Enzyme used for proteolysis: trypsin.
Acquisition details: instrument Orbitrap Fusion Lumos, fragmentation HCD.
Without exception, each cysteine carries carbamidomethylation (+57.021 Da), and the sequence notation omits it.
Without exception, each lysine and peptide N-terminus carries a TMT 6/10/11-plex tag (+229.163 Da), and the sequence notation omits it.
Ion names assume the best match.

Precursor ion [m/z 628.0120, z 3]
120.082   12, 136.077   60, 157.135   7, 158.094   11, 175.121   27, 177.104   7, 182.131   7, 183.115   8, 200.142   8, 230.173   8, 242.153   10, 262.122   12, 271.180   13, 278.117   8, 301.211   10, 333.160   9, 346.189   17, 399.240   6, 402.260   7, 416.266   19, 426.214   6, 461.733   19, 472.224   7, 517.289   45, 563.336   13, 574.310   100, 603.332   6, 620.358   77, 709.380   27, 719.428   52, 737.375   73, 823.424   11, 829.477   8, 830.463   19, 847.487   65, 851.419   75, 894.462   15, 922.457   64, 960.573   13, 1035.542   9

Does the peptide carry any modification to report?
No modification to report.

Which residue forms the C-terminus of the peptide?
Residue: arginine (R).

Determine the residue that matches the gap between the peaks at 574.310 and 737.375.
Delta = 163.065; match: tyrosine (Y) (residue mass 163.063).

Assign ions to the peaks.
175.121 y1, 416.266 y4, 563.336 y5, 620.358 y6, 719.428 y7, 847.487 y8, 960.573 y9, 301.211 b1, 402.260 b2, 517.289 b3, 574.310 b4, 737.375 b5, 851.419 b6, 922.457 b7, 1035.542 b8, 158.094 y1-NH3, 271.180 y2-NH3, 399.240 y4-NH3, 603.332 y6-NH3, 830.463 y8-NH3, 709.380 a5, 823.424 a6, 894.462 a7, 242.153 internal IQ, 262.122 internal GFG, 278.117 internal YN, 333.160 internal GFGA, 120.082 immonium F, 136.077 immonium Y, 230.173 tag ion

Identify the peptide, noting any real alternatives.
ATDGYNAIQVGFGALR (99%)

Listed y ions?
y1, y4, y5, y6, y7, y8 and y9.

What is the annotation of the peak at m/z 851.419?
Ion b6 is the peak at m/z 851.419: the first 6 residues (ATDGYN), charge 1+.